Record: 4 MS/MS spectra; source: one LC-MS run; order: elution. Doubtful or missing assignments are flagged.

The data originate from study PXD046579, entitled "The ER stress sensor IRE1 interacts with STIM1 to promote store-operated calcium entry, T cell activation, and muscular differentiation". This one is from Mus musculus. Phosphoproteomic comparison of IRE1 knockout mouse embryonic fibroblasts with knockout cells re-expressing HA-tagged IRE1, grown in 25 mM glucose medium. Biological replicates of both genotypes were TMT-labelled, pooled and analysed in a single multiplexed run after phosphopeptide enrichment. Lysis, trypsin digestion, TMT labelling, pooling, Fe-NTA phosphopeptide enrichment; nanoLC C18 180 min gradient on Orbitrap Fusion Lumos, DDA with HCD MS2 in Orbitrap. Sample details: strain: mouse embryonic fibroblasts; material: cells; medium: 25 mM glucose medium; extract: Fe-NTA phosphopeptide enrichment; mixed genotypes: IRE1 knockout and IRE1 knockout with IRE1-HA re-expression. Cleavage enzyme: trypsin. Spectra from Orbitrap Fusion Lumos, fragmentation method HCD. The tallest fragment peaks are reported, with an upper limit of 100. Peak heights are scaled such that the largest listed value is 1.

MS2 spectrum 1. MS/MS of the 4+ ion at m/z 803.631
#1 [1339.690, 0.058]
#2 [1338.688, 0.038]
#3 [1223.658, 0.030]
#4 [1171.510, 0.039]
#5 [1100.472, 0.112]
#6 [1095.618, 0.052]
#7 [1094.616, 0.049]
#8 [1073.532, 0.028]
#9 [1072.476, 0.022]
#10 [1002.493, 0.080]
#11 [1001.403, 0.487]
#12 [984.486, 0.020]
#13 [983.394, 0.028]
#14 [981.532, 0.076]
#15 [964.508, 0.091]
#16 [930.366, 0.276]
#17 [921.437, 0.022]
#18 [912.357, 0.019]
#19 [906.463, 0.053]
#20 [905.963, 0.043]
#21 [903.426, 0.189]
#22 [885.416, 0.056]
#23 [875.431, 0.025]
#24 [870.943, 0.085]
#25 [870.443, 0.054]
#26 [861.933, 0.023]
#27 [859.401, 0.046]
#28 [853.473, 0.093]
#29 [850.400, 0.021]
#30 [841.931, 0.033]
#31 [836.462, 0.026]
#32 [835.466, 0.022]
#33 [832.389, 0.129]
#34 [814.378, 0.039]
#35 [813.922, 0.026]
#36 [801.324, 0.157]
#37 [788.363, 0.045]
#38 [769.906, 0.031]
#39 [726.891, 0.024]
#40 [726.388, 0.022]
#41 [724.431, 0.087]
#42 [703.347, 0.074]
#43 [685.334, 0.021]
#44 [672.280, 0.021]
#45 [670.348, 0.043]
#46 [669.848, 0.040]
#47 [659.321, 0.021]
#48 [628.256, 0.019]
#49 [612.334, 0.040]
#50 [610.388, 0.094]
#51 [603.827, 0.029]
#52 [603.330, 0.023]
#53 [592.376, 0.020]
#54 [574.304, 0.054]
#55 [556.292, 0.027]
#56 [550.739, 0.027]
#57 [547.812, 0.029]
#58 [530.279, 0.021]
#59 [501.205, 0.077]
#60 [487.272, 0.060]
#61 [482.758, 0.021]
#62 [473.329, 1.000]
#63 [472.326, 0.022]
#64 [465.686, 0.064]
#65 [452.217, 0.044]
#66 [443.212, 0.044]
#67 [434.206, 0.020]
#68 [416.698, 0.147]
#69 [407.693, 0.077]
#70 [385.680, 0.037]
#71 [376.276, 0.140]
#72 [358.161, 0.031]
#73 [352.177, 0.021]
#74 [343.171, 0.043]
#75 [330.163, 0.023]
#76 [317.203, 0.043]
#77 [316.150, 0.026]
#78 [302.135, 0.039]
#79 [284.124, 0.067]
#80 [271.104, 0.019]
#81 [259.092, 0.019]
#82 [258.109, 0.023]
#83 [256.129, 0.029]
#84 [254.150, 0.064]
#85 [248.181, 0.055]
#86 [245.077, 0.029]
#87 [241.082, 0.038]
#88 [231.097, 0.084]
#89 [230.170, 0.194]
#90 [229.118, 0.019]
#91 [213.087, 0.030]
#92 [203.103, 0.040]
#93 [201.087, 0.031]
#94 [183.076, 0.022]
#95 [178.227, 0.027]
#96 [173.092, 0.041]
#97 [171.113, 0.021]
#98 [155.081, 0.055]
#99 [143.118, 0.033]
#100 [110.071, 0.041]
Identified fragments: 376.28 (y1); 473.33 (y2); 610.39 (y3); 724.43 (y4); 853.47 (y5); 981.53 (y6); 1094.62 (y7); 547.81 (y7(2+)); 1223.66 (y8); 612.33 (y8(2+)); 1338.69 (y9); 669.85 (y9(2+)); 726.39 (y10(2+)); 769.91 (y11(2+)); 841.93 (y13(2+)); 870.44 (y14(2+)); 905.96 (y15(2+)); 317.20 (b1); 672.28 (b4); 801.32 (b5); 930.37 (b6); 1001.40 (b7); 1100.47 (b8); 1171.51 (b9); 592.38 (y3-H2O); 835.47 (y5-H2O); 964.51 (y6-NH3); 482.76 (y6-NH3(2+)); 603.33 (y8-H2O(2+)); 861.93 (y14-NH3(2+)); 487.27 (b3-H3PO4); 574.30 (b4-H3PO4); 703.35 (b5-H3PO4); 832.39 (b6-H3PO4); 912.36 (b6-H2O); 903.43 (b7-H3PO4); 983.39 (b7-H2O); 1002.49 (b8-H3PO4); 1073.53 (b9-H3PO4); 1072.48 (a8); 143.12 (internal AV-CO); 155.08 (internal AT-H2O); 171.11 (internal AV); 173.09 (internal AT); 183.08 (internal EA-H2O); 201.09 (internal EA); 203.10 (internal TE-CO); 213.09 (internal TE-H2O); 229.12 (internal LD); 231.10 (internal TE); 241.08 (internal EE-H2O); 245.08 (internal DE); 258.11 (internal QE); 259.09 (internal EE); 284.12 (internal ATE-H2O); 302.14 (internal ATE); 316.15 (internal SLD); 358.16 (internal LDE); 110.07 (H immonium); 230.17 (cleaved tag); 603.83 (y8-H2O(2+)+i); 670.35 (y9(2+)+i); 726.89 (y10(2+)+i); 870.94 (y14(2+)+i); 906.46 (y15(2+)+i); 1095.62 (y7+i); 1339.69 (y9+i)
First choice: [TMT6plex]-STS[Phospho]SEEAVATEAGGSSLDELQENHPK[TMT6plex] (50%) or [TMT6plex]-ST[Phospho]SSEEAVATEAGGSSLDELQENHPK[TMT6plex] (35%) or [TMT6plex]-STSS[Phospho]EEAVATEAGGSSLDELQENHPK[TMT6plex] (10%)
Localization is not certain.
Taxon: Mus musculus

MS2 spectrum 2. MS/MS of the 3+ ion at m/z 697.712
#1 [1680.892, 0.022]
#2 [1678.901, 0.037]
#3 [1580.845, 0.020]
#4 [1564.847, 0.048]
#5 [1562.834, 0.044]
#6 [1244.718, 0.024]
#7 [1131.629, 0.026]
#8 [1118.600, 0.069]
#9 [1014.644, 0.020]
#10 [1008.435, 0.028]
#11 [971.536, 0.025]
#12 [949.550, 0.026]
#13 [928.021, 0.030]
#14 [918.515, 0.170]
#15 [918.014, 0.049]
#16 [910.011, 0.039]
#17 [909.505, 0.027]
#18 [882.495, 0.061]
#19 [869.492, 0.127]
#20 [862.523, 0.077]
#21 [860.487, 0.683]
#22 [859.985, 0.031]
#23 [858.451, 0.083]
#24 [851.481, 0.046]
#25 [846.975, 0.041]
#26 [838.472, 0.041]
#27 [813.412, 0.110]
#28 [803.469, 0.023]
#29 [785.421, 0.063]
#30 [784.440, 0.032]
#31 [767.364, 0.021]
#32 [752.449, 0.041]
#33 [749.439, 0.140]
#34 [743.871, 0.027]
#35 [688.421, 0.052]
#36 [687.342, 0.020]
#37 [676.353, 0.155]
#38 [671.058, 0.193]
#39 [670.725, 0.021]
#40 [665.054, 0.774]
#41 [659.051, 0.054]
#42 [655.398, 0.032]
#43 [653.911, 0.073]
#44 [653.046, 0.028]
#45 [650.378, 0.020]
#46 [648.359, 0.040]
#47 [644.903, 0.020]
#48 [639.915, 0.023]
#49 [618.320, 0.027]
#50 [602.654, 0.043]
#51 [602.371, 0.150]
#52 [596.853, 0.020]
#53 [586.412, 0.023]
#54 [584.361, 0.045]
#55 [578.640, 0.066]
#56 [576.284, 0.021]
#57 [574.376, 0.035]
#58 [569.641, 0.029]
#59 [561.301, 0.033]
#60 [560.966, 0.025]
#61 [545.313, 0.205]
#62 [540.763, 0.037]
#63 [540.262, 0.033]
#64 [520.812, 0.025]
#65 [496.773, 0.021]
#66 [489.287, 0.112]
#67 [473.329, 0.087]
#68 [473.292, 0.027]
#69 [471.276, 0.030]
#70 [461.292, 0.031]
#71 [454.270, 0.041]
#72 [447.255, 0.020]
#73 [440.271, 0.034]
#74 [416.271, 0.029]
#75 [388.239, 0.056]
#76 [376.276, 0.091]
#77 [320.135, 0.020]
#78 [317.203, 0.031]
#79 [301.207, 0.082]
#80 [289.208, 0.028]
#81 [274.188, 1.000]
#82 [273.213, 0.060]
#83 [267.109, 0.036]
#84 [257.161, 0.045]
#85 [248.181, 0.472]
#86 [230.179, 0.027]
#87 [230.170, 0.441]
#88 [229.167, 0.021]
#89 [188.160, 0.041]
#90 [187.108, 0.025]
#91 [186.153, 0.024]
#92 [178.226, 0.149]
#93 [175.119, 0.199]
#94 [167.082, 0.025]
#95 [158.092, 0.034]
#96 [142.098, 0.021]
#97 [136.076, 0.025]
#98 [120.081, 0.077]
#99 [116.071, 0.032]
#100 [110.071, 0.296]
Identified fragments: 175.12 (y1); 274.19 (y2); 618.32 (y5); 301.21 (b1); 388.24 (b2); 489.29 (b3); 602.37 (b4); 749.44 (b5); 862.52 (b6); 949.55 (b7); 653.91 (b8(2+)); 158.09 (y1-NH3); 257.16 (y2-NH3); 687.34 (y6-H3PO4); 1131.63 (y8-H3PO4); 1244.72 (y9-H3PO4); 803.47 (y12-H3PO4(2+)); 846.98 (y13-H3PO4(2+)); 471.28 (b3-H2O); 584.36 (b4-H2O); 644.90 (b8-H2O(2+)); 688.42 (b9-H3PO4(2+)); 752.45 (b10-H3PO4(2+)); 860.49 (b12-H3PO4(2+)); 273.21 (a1); 461.29 (a3); 574.38 (a4); 665.05 (precursor-H3PO4(3+)); 120.08 (F immonium); 230.17 (cleaved tag)
First choice: [TMT6plex]-ASTIFLSK[TMT6plex]S[Phospho]QTDVR (98%)

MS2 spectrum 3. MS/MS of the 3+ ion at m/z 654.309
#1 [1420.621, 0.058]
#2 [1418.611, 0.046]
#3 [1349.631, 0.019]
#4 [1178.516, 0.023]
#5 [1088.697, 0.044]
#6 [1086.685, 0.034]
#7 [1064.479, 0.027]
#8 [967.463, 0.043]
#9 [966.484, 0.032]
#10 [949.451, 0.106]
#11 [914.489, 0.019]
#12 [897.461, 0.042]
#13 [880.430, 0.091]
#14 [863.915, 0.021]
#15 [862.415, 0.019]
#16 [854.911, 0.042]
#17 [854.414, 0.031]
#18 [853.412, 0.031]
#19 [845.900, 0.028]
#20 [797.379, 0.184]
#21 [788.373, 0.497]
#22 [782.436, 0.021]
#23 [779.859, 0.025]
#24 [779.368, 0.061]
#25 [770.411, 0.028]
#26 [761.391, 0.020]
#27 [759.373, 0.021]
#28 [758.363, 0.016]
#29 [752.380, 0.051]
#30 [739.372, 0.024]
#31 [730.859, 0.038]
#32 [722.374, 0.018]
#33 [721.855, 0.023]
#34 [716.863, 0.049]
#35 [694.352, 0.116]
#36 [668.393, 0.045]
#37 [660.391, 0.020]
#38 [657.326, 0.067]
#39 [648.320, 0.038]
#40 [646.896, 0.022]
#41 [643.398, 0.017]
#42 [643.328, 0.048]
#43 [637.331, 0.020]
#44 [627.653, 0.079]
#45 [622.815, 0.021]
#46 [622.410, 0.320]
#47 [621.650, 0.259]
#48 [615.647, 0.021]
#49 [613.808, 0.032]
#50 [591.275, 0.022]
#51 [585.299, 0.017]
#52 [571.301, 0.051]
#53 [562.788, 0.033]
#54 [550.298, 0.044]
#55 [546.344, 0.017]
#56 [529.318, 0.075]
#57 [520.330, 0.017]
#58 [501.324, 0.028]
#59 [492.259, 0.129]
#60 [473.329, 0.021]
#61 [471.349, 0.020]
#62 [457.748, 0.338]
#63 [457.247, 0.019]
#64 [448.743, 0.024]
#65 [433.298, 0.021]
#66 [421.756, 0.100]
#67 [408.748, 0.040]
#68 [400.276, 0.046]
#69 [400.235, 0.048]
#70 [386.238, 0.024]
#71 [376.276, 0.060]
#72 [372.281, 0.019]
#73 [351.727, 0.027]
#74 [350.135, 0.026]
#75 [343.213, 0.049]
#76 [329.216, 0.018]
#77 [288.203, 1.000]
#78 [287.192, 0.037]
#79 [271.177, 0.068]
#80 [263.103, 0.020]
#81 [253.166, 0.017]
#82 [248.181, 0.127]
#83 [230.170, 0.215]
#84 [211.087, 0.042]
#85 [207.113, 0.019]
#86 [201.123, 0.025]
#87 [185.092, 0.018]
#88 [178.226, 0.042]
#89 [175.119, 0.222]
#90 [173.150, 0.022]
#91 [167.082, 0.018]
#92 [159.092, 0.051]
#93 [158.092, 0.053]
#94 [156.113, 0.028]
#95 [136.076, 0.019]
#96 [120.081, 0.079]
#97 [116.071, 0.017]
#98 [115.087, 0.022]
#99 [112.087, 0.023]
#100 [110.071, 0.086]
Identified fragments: 175.12 (y1); 288.20 (y2); 550.30 (y4); 637.33 (y5); 694.35 (y6); 880.43 (y7); 287.19 (b1); 400.28 (b2); 529.32 (b3); 343.21 (b4(2+)); 400.24 (b5(2+)); 914.49 (b6); 457.75 (b6(2+)); 158.09 (y1-NH3); 271.18 (y2-NH3); 862.42 (y7-H2O); 949.45 (y8-H3PO4); 1178.52 (y10-H3PO4); 668.39 (b4-NH3); 782.44 (b5-NH3); 897.46 (b6-NH3); 448.74 (b6-H2O(2+)); 492.26 (b7-H3PO4(2+)); 585.30 (b8-H3PO4(2+)); 613.81 (b9-H3PO4(2+)); 657.33 (b10-H3PO4(2+)); 730.86 (b11-H3PO4(2+)); 788.37 (b12-H3PO4(2+)); 372.28 (a2); 501.32 (a3); 621.65 (precursor-H3PO4(3+)); 263.10 (internal FD); 350.14 (internal SFD); 112.09 (R-NH3 immonium); 120.08 (F immonium); 159.09 (W immonium); 230.17 (cleaved tag)
First choice: [TMT6plex]-GLERNDS[Phospho]WGSFDLR (99%)
Taxon: Mus musculus

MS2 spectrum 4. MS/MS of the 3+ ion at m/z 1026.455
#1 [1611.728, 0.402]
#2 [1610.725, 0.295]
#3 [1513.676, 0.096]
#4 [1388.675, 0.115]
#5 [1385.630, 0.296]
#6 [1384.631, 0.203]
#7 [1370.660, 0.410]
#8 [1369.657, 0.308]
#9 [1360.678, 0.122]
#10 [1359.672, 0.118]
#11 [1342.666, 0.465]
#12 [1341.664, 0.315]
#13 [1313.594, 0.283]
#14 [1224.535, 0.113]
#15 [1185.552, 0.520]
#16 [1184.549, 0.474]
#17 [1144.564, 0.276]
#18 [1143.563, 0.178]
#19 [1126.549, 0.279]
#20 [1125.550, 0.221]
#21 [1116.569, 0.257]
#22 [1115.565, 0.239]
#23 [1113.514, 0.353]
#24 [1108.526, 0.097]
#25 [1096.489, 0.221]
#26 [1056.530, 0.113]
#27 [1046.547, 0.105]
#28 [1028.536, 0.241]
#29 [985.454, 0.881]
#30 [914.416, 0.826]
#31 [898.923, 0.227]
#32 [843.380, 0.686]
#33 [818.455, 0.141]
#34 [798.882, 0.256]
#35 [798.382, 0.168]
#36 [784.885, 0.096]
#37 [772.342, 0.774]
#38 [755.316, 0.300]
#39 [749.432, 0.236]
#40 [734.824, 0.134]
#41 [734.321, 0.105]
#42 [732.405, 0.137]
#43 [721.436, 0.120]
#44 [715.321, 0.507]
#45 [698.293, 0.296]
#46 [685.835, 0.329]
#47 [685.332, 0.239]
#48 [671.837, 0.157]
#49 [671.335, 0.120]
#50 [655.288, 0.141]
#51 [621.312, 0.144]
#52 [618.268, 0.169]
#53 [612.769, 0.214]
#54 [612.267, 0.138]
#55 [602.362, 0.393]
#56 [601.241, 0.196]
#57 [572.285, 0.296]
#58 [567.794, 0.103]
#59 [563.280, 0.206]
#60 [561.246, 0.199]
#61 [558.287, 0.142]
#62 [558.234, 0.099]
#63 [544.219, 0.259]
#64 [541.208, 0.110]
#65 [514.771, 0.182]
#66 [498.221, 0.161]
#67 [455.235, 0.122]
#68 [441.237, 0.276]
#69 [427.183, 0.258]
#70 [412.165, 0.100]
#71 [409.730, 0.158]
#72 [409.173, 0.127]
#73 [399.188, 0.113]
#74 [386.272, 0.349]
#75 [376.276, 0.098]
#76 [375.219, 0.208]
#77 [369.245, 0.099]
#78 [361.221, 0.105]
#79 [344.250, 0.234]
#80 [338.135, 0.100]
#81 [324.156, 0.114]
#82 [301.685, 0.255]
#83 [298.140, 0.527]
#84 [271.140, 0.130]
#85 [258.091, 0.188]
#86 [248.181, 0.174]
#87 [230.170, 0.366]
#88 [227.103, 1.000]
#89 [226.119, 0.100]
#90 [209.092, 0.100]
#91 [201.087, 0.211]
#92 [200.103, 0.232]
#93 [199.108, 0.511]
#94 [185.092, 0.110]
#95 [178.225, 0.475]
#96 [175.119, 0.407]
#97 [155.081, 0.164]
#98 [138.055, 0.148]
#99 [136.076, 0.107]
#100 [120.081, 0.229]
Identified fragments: 175.12 (y1); 561.25 (y4); 618.27 (y5); 715.32 (y6); 772.34 (y7); 843.38 (y8); 914.42 (y9); 985.45 (y10); 1113.51 (y11); 1184.55 (y12); 1313.59 (y13); 1384.63 (y14); 1513.68 (y15); 1610.73 (y16); 386.27 (b1); 734.32 (b9(2+)); 544.22 (y4-NH3); 601.24 (y5-NH3); 698.29 (y6-NH3); 755.32 (y7-NH3); 1096.49 (y11-NH3); 602.36 (b3-H3PO4); 301.69 (b3-H3PO4(2+)); 749.43 (b4-H3PO4); 375.22 (b4-H3PO4(2+)); 455.24 (b5-H3PO4(2+)); 1056.53 (b6-H3PO4); 1143.56 (b7-H3PO4); 572.29 (b7-H3PO4(2+)); 612.27 (b7-H2O(2+)); 1369.66 (b9-H3PO4); 685.33 (b9-H3PO4(2+)); 798.38 (b11-H3PO4(2+)); 155.08 (internal GP); 185.09 (internal SP); 199.11 (internal PE-CO); 200.10 (internal AQ); 201.09 (internal EA); 209.09 (internal PE-H2O); 226.12 (internal AGP); 227.10 (internal PE); 258.09 (internal PC[Carbamidomethyl]); 271.14 (internal AQA); 298.14 (internal PEA); 324.16 (internal PEP); 412.17 (internal PGPC[Carbamidomethyl]); 427.18 (internal EPEA); 498.22 (internal PEAEA); 541.21 (internal PGPC[Carbamidomethyl]E); 120.08 (F immonium); 230.17 (cleaved tag); 685.84 (b9-H3PO4(2+)+i); 734.82 (b9(2+)+i); 798.88 (b11-H3PO4(2+)+i); 1185.55 (y12+i); 1370.66 (b9-H3PO4+i); 1385.63 (y14+i); 1611.73 (y16+i)
First choice: [TMT6plex]-RFS[Phospho]FC[Carbamidomethyl]FSPEPEAEAQAAAGPGPC[Carbamidomethyl]ER (99%)
Taxon: Mus musculus